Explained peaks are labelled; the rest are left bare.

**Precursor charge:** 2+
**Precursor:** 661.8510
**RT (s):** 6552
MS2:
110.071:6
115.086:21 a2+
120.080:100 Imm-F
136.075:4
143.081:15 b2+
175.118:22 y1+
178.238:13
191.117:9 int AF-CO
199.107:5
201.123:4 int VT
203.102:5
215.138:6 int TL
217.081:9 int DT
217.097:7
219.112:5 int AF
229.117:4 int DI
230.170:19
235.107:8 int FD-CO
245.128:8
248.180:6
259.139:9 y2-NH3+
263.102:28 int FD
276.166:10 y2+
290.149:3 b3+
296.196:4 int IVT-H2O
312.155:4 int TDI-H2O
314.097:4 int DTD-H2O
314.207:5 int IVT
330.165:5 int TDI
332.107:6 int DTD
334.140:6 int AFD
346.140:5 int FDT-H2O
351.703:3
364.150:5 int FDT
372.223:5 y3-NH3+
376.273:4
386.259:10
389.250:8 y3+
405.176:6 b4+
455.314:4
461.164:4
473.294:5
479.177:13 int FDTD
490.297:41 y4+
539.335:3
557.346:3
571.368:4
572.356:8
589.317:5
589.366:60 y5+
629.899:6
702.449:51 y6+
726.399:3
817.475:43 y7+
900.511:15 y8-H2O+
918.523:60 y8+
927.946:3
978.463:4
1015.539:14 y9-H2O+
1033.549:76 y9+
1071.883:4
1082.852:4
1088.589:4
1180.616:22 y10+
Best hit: AAFDTDIVTLTR (prob. 99%)
Chemical formula: C58H95N15O20
Error: -0.3 ppm
Explained intensity: 82%
Bond coverage: 10 of 11
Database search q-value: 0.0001
Protein: Fructose-1,6-bisphosphatase 1 (FBP1, A0ABI7WF20)
Residues the ladder does not order: none

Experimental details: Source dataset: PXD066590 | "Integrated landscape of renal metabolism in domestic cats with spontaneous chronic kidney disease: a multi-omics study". The sample was sourced from Felis catus. Sample details: material: kidney cortex. Enzymatic digestion was performed using trypsin. The experiment used Orbitrap Fusion Lumos as its mass spectrometer.